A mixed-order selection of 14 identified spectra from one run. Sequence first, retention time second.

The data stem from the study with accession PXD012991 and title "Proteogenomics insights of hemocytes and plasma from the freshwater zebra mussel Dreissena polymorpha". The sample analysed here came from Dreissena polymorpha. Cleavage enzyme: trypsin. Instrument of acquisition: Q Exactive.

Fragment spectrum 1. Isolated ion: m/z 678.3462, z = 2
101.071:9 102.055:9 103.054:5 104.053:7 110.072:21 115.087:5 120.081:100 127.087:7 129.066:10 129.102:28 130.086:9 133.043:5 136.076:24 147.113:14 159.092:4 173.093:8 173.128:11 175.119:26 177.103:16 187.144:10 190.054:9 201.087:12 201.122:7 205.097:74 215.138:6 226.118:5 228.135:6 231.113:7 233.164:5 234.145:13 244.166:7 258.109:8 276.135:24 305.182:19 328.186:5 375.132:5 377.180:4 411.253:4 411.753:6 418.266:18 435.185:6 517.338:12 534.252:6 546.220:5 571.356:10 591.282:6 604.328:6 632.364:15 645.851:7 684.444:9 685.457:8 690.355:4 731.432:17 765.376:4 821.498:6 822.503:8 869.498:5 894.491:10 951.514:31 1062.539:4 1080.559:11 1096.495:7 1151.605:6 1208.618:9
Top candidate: FGAEGYVDVIASK
Estimated confidence: high
Next best: nothing close
Interpreted peaks: 101.071 is int GA-CO | 102.055 is imm. E | 120.081 is imm. F | 129.066 is int GA | 129.102 is y1-H2O+ | 130.086 is y1-NH3+ | 136.076 is imm. Y | 147.113 is y1+ | 173.093 is int AE-CO | 177.103 is a2+ | 201.087 is int AE | 205.097 is b2+ | 234.145 is y2+ | 258.109 is int GAE | 276.135 is b3+ | 305.182 is y3+ | 328.186 is int DVI | 418.266 is y4+ | 435.185 is int GYVD | 517.338 is y5+ | 632.364 is y6+ | 731.432 is y7+ | 894.491 is y8+ | 951.514 is y9+ | 1062.539 is y10-H2O+ | 1080.559 is y10+ | 1151.605 is y11+ | 1208.618 is y12+
tR = 63.8 min

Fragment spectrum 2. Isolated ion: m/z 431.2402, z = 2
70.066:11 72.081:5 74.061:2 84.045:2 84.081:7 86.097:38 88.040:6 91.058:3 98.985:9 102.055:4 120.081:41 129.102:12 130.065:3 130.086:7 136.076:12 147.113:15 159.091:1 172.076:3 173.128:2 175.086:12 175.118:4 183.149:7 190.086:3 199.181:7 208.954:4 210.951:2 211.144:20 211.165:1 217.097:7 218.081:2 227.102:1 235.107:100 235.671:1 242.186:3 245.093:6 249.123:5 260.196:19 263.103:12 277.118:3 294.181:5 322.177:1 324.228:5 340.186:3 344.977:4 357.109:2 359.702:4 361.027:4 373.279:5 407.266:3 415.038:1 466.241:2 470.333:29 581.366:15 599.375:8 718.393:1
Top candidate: DFEPLIK
Estimated confidence: high
Next best: nothing close
Interpreted peaks: 70.066 is imm. P | 84.045 is imm. E-H2O | 84.081 is imm. K-NH3 | 86.097 is imm. L/I | 88.040 is a1+ | 102.055 is imm. E | 120.081 is imm. F | 129.102 is y1-H2O+ | 130.086 is y1-NH3+ | 147.113 is y1+ | 183.149 is int PL-CO | 211.144 is int PL | 227.102 is int EP | 235.107 is a2+ | 235.671 is y4++ | 242.186 is y2-H2O+ | 245.093 is b2-H2O+ | 249.123 is int FE-CO | 260.196 is y2+ | 263.103 is b2+ | 277.118 is int FE | 322.177 is int EPL-H2O | 324.228 is int PLI | 340.186 is int EPL | 373.279 is y3+ | 470.333 is y4+ | 581.366 is y5-H2O+ | 599.375 is y5+
tR = 60.8 min

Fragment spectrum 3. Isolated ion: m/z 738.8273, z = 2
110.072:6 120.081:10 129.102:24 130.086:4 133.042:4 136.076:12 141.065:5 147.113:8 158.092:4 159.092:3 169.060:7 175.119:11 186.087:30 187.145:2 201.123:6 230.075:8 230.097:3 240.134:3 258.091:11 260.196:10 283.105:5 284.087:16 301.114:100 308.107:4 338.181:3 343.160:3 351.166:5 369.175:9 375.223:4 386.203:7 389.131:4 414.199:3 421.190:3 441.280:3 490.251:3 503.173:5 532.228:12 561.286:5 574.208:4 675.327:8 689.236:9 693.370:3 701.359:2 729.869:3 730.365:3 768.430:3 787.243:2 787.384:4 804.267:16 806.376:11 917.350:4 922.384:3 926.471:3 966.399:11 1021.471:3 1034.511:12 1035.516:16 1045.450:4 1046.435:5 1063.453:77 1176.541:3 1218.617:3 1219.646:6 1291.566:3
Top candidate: ANDLPC(+57.02)MNADDLK
Estimated confidence: high
Next best: nothing close
Interpreted peaks: 129.102 is y1-H2O+ | 130.086 is y1-NH3+ | 133.042 is imm. C(cam) | 147.113 is y1+ | 158.092 is a2+ | 169.060 is b2-NH3+ | 186.087 is b2+ | 230.075 is int ND | 230.097 is int PC(+57.02)-CO | 258.091 is int PC(+57.02) | 260.196 is y2+ | 283.105 is b3-H2O+ | 284.087 is b3-NH3+ | 301.114 is b3+ | 343.160 is int NDL | 375.223 is y3+ | 386.203 is a4+ | 389.131 is int PC(+57.02)M | 414.199 is b4+ | 490.251 is y4+ | 503.173 is int PC(+57.02)MN | 532.228 is y9++ | 561.286 is y5+ | 574.208 is int PC(+57.02)MNA | 675.327 is y6+ | 689.236 is int PC(+57.02)MNAD | 806.376 is y7+ | 966.399 is y8+ | 1045.450 is y9-H2O+ | 1046.435 is y9-NH3+ | 1063.453 is y9+ | 1176.541 is y10+ | 1291.566 is y11+
tR = 52.8 min

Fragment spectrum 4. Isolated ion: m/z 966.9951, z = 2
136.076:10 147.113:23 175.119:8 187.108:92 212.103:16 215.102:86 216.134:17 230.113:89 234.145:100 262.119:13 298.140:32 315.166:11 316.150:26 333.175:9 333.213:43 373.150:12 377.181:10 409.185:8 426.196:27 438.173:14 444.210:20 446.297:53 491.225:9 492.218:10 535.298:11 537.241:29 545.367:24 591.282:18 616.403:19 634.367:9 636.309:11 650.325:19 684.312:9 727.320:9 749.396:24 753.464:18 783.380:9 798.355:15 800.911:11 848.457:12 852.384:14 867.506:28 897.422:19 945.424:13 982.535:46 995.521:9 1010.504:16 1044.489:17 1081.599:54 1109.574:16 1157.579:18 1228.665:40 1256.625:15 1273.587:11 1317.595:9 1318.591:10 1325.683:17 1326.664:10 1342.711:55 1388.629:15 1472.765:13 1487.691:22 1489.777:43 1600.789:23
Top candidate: DVTQFNFVDNHAVLVSK
Estimated confidence: high
Next best: nothing close
Interpreted peaks: 147.113 is y1+ | 187.108 is a2+ | 212.103 is int TQ-H2O | 215.102 is b2+ | 216.134 is y2-H2O+ | 230.113 is int TQ | 234.145 is y2+ | 262.119 is int FN | 298.140 is b3-H2O+ | 316.150 is b3+ | 333.213 is y3+ | 377.181 is int TQF | 409.185 is int FNF | 426.196 is b4-H2O+ | 438.173 is int DNHA | 444.210 is b4+ | 446.297 is y4+ | 491.225 is int TQFN | 545.367 is y5+ | 591.282 is b5+ | 616.403 is y6+ | 753.464 is y7+ | 800.911 is y14-NH3++ | 852.384 is b7+ | 867.506 is y8+ | 982.535 is y9+ | 1081.599 is y10+ | 1228.665 is y11+ | 1317.595 is b11+ | 1318.591 is b11+ iso1 | 1325.683 is y12-NH3+ | 1342.711 is y12+ | 1388.629 is b12+ | 1472.765 is y13-NH3+ | 1487.691 is b13+ | 1489.777 is y13+ | 1600.789 is b14+
tR = 68.2 min

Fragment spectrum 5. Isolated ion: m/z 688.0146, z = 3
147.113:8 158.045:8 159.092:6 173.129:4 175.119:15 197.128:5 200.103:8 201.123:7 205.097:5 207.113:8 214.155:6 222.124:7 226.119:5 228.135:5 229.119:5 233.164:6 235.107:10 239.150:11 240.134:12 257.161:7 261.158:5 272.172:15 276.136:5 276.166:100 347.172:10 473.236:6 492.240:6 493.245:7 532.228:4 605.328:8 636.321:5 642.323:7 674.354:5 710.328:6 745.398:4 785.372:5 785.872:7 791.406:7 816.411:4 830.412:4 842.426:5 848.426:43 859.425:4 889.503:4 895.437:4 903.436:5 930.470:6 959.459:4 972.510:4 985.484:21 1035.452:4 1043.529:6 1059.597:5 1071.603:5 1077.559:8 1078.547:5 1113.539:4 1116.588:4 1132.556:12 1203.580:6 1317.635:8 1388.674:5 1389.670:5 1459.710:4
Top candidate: KQFAQAANAFHGWLTDTR
Estimated confidence: high
Next best: nothing close
Interpreted peaks: 159.092 is imm. W | 175.119 is y1+ | 200.103 is int AQ | 239.150 is b2-H2O+ | 240.134 is b2-NH3+ | 257.161 is b2+ | 276.136 is int QF | 276.166 is y2+ | 347.172 is int QFA | 492.240 is y4+ | 493.245 is y8++ | 605.328 is y5+ | 636.321 is b12++ | 674.354 is b6+ | 745.398 is b7+ | 785.372 is y14-H2O++ | 785.872 is y14-NH3++ | 791.406 is y6+ | 830.412 is y7-H2O+ | 842.426 is b8-NH3+ | 848.426 is y7+ | 903.436 is y16++ | 930.470 is b9+ | 985.484 is y8+ | 1077.559 is b10+ | 1132.556 is y9+ | 1203.580 is y10+ | 1317.635 is y11+ | 1388.674 is y12+ | 1389.670 is y12+ iso1 | 1459.710 is y13+
tR = 56.2 min

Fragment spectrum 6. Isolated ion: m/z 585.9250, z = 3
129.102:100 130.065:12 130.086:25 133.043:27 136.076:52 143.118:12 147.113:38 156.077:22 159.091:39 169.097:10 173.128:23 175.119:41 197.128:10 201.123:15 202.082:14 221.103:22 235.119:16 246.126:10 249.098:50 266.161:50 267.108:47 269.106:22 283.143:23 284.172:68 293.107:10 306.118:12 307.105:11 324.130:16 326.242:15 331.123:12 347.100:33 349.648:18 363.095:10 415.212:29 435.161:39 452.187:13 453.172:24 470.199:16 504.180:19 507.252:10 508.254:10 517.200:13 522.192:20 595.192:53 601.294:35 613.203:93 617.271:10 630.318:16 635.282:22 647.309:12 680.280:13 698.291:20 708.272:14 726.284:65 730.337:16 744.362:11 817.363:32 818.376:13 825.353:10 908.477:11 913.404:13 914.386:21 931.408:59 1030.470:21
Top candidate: EHGEC(+57.02)IVNSEWMHK
Estimated confidence: high
Next best: nothing close
Interpreted peaks: 129.102 is y1-H2O+ | 130.086 is y1-NH3+ | 133.043 is imm. C(cam) | 147.113 is y1+ | 159.091 is imm. W | 202.082 is int NS | 249.098 is b2-H2O+ | 266.161 is y2-H2O+ | 267.108 is b2+ | 269.106 is int MH | 284.172 is y2+ | 306.118 is b3-H2O+ | 307.105 is b5++ | 324.130 is b3+ | 331.123 is int NSE | 347.100 is int GEC(+57.02) | 415.212 is y3+ | 435.161 is b4-H2O+ | 453.172 is b4+ | 470.199 is b8++ | 517.200 is int NSEW | 595.192 is b5-H2O+ | 601.294 is y4+ | 613.203 is b5+ | 698.291 is a6+ | 708.272 is b6-H2O+ | 726.284 is b6+ | 730.337 is y5+ | 817.363 is y6+ | 825.353 is b7+ | 913.404 is y7-H2O+ | 914.386 is y7-NH3+ | 931.408 is y7+ | 1030.470 is y8+
tR = 39.2 min

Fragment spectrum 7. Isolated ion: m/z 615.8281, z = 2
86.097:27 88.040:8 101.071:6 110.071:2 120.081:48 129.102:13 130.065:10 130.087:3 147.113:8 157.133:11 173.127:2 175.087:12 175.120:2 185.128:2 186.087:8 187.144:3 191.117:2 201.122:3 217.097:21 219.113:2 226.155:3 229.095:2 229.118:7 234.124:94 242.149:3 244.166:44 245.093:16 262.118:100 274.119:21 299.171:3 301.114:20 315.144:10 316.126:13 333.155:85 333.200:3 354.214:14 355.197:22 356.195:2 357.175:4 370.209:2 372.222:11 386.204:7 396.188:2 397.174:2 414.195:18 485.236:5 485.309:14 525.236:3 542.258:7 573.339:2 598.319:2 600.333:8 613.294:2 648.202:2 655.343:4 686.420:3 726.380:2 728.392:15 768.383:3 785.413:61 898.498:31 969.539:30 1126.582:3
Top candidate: NFAIGQDIQPK
Estimated confidence: high
Next best: nothing close
Interpreted peaks: 86.097 is imm. L/I | 88.040 is imm. D | 101.071 is imm. Q | 120.081 is imm. F | 129.102 is y1-H2O+ | 130.087 is y1-NH3+ | 147.113 is y1+ | 157.133 is int AI-CO | 185.128 is int AI | 186.087 is int GQ | 191.117 is int FA-CO | 201.122 is int DI-CO | 219.113 is int FA | 226.155 is y2-H2O+ | 229.118 is int DI | 234.124 is a2+ | 242.149 is int IQ | 244.166 is y2+ | 245.093 is b2-NH3+ | 262.118 is b2+ | 299.171 is int IGQ | 301.114 is int GQD | 315.144 is b3-H2O+ | 316.126 is b3-NH3+ | 333.155 is b3+ | 354.214 is y3-H2O+ | 355.197 is y3-NH3+ | 357.175 is int QDI | 370.209 is int AIGQ | 372.222 is y3+ | 414.195 is int IGQD | 485.236 is int QDIQ | 485.309 is y4+ | 600.333 is y5+ | 728.392 is y6+ | 768.383 is y7-NH3+ | 785.413 is y7+ | 898.498 is y8+ | 969.539 is y9+
tR = 51.1 min

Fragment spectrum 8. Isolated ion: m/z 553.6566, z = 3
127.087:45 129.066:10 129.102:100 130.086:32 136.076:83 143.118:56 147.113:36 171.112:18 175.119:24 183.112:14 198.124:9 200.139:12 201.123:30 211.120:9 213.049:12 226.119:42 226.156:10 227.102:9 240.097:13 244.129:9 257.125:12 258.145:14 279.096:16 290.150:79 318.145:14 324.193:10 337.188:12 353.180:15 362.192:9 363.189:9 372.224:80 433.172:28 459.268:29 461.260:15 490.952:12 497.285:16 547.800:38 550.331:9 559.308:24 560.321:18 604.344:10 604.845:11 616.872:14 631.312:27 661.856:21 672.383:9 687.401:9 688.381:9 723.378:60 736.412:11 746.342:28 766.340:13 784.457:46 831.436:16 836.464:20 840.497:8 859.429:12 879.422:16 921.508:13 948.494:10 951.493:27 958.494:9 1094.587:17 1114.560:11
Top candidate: AVQQIVVHPKPVSEK
Estimated confidence: high
Next best: nothing close
Interpreted peaks: 129.102 is y1-H2O+ | 130.086 is y1-NH3+ | 143.118 is a2+ | 147.113 is y1+ | 171.112 is b2+ | 258.145 is y2-H2O+ | 363.189 is y3+ | 461.260 is y8++ | 559.308 is y5+ | 560.321 is y10++ | 616.872 is y11++ | 672.383 is y12-NH3++ | 687.401 is y6+ | 736.412 is y13-NH3++ | 784.457 is y7+ | 921.508 is y8+
tR = 26.6 min

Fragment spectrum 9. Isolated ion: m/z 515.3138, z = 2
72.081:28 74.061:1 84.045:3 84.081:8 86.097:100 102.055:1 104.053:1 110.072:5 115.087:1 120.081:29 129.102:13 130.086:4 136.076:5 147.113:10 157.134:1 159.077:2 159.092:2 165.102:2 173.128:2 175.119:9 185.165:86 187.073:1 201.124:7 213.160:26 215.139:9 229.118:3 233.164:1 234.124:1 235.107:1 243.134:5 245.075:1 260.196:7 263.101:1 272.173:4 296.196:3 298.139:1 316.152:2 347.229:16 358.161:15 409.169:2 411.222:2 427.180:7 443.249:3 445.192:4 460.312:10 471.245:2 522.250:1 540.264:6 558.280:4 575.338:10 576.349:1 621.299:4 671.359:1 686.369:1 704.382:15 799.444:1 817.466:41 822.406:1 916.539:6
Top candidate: LVLEDISLK
Estimated confidence: high
Next best: nothing close
Interpreted peaks: 72.081 is imm. V | 84.045 is imm. E-H2O | 84.081 is imm. K-NH3 | 86.097 is imm. L/I | 102.055 is imm. E | 129.102 is y1-H2O+ | 130.086 is y1-NH3+ | 147.113 is y1+ | 173.128 is int IS-CO | 185.165 is a2+ | 201.124 is int IS | 213.160 is b2+ | 215.139 is int LE-CO | 229.118 is int DI | 243.134 is int LE | 245.075 is int ED | 260.196 is y2+ | 298.139 is int DIS-H2O | 316.152 is int DIS | 347.229 is y3+ | 358.161 is int LED | 445.192 is int EDIS | 460.312 is y4+ | 471.245 is int LEDI | 575.338 is y5+ | 686.369 is y6-H2O+ | 704.382 is y6+ | 817.466 is y7+ | 916.539 is y8+
tR = 67.5 min

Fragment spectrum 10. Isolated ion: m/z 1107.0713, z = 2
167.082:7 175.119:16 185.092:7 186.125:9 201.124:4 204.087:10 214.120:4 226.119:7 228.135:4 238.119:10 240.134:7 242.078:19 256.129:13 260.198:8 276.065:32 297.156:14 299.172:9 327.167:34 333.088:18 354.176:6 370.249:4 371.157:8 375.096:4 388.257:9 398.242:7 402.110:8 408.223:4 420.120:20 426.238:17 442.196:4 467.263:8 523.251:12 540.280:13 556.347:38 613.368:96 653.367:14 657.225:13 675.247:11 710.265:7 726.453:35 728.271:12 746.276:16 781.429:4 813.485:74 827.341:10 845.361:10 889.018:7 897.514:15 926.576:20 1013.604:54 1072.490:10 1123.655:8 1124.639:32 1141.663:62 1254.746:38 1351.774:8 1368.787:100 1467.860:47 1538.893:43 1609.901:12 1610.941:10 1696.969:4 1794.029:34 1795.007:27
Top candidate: DC(+57.02)GSPSAAVNIQSLSLGPAQLK
Estimated confidence: fairly high
Next best: nothing close
Interpreted peaks: 167.082 is int SP-H2O | 185.092 is int SP | 186.125 is int VN-CO | 201.124 is int SL | 214.120 is int VN | 226.119 is int GPA | 228.135 is int NI | 238.119 is int PSA-H2O | 256.129 is int PSA | 260.198 is y2+ | 276.065 is b2+ | 297.156 is int PAQ | 327.167 is int PSAA | 333.088 is b3+ | 354.176 is int GPAQ | 370.249 is y3-H2O+ | 388.257 is y3+ | 398.242 is int AVNI | 402.110 is b4-H2O+ | 420.120 is b4+ | 426.238 is int PSAAV | 540.280 is int PSAAVN | 556.347 is y5+ | 613.368 is y6+ | 657.225 is b7-H2O+ | 675.247 is b7+ | 726.453 is y7+ | 728.271 is b8-H2O+ | 746.276 is b8+ | 813.485 is y8+ | 827.341 is b9-H2O+ | 897.514 is y18++ | 926.576 is y9+ | 1013.604 is y10+ | 1072.490 is b11+ | 1123.655 is y11-H2O+ | 1124.639 is y11-NH3+ | 1141.663 is y11+ | 1254.746 is y12+ | 1351.774 is y13-NH3+ | 1368.787 is y13+ | 1467.860 is y14+ | 1538.893 is y15+ | 1696.969 is y17+ | 1794.029 is y18+
tR = 76.5 min

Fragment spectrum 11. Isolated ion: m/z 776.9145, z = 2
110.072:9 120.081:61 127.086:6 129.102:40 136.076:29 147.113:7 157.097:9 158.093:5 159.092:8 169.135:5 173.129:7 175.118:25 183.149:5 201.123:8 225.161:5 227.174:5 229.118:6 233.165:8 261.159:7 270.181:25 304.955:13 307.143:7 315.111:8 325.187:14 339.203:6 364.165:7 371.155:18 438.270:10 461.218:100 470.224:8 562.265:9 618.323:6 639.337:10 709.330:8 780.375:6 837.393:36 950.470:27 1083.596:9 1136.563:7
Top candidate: GVLFSVLGAFTPGC(+57.02)K
Estimated confidence: high
Next best: nothing close
Interpreted peaks: 120.081 is imm. F | 129.102 is a2+ | 147.113 is y1+ | 157.097 is b2+ | 233.165 is int LF-CO | 261.159 is int LF | 270.181 is b3+ | 307.143 is y2+ | 315.111 is int PGC(+57.02) | 364.165 is y3+ | 461.218 is y4+ | 562.265 is y5+ | 709.330 is y6+ | 780.375 is y7+ | 837.393 is y8+ | 950.470 is y9+
tR = 84.0 min

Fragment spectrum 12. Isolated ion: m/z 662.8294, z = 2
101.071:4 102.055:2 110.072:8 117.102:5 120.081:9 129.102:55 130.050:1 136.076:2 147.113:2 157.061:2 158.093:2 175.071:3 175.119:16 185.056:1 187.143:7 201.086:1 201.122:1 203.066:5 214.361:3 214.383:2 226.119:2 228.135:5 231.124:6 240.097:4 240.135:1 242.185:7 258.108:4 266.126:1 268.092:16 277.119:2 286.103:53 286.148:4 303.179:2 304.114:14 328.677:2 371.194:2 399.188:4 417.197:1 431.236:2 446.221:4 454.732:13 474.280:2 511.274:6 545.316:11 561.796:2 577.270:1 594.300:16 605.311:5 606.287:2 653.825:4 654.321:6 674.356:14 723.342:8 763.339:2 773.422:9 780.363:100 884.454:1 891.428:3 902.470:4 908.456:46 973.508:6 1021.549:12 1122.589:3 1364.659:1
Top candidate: DSTLKGEYQQR
Estimated confidence: high
Next best: nothing close
Interpreted peaks: 101.071 is imm. Q | 102.055 is imm. E | 136.076 is imm. Y | 158.093 is y1-NH3+ | 175.071 is a2+ | 175.119 is y1+ | 185.056 is b2-H2O+ | 203.066 is b2+ | 242.185 is int LK | 286.103 is b3-H2O+ | 286.148 is y2-NH3+ | 303.179 is y2+ | 304.114 is b3+ | 399.188 is b4-H2O+ | 417.197 is b4+ | 431.236 is y3+ | 446.221 is y7-NH3++ | 454.732 is y7++ | 511.274 is y8++ | 561.796 is y9++ | 577.270 is y4-NH3+ | 594.300 is y4+ | 605.311 is y10++ | 653.825 is precursor-H2O++ | 654.321 is precursor-NH3++ | 723.342 is y5+ | 763.339 is y6-NH3+ | 780.363 is y6+ | 891.428 is y7-NH3+ | 908.456 is y7+ | 1021.549 is y8+ | 1122.589 is y9+
Probable co-eluting peptide: VQKHQNFEAEVEANKGR (3+, m/z 662.01): 228.135 is b2+ | 474.280 is y4+ | 545.316 is y5+ | 674.356 is y6+ | 773.422 is y7+ | 902.470 is y8+ | 973.508 is y9+
tR = 20.8 min

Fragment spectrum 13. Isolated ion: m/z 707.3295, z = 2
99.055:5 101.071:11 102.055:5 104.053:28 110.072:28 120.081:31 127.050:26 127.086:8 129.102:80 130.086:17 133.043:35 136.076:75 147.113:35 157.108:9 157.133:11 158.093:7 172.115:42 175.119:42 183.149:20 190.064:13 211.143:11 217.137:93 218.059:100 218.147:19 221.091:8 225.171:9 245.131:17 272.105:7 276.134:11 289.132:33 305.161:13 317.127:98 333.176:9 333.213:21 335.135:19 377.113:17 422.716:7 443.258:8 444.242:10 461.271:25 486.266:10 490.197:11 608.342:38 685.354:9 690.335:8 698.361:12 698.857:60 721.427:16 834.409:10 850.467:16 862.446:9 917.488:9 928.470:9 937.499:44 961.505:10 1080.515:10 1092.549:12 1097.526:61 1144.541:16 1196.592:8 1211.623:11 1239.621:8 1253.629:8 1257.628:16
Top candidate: C(+57.02)GVC(+57.02)SEIFQSVK
Estimated confidence: high
Next best: nothing close
Interpreted peaks: 101.071 is imm. Q | 102.055 is imm. E | 120.081 is imm. F | 129.102 is y1-H2O+ | 130.086 is y1-NH3+ | 133.043 is a1+ | 147.113 is y1+ | 190.064 is a2+ | 218.059 is b2+ | 276.134 is int FQ | 289.132 is a3+ | 317.127 is b3+ | 333.213 is y3+ | 377.113 is int C(+57.02)SE | 443.258 is y4-H2O+ | 444.242 is y4-NH3+ | 461.271 is y4+ | 490.197 is int C(+57.02)SEI | 608.342 is y5+ | 721.427 is y6+ | 850.467 is y7+ | 937.499 is y8+ | 1097.526 is y9+ | 1196.592 is y10+ | 1253.629 is y11+
tR = 58.0 min

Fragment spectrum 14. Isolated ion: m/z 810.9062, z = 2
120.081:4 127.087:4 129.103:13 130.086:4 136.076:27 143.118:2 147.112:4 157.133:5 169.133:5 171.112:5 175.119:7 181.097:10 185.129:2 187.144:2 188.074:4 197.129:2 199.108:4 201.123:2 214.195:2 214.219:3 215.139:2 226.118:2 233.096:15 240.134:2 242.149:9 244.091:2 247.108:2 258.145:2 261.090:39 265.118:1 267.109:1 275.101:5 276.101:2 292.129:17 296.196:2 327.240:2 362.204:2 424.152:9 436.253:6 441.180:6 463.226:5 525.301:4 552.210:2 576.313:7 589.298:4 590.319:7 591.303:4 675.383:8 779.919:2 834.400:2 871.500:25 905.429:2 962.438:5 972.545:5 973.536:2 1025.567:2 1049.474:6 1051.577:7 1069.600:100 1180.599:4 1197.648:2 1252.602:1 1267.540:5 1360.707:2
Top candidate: MEYQPTPVVLSNSR
Estimated confidence: high
Next best: nothing close
Interpreted peaks: 136.076 is imm. Y | 169.133 is int PV-CO | 171.112 is int PT-CO | 175.119 is y1+ | 181.097 is int PT-H2O | 197.129 is int PV | 199.108 is int PT | 201.123 is int LS | 226.118 is int QP | 233.096 is a2+ | 261.090 is b2+ | 292.129 is int YQ | 296.196 is int PVV | 424.152 is b3+ | 436.253 is y8++ | 463.226 is y4+ | 552.210 is b4+ | 576.313 is y5+ | 675.383 is y6+ | 871.500 is y8+ | 972.545 is y9+ | 1069.600 is y10+ | 1197.648 is y11+
tR = 54.1 min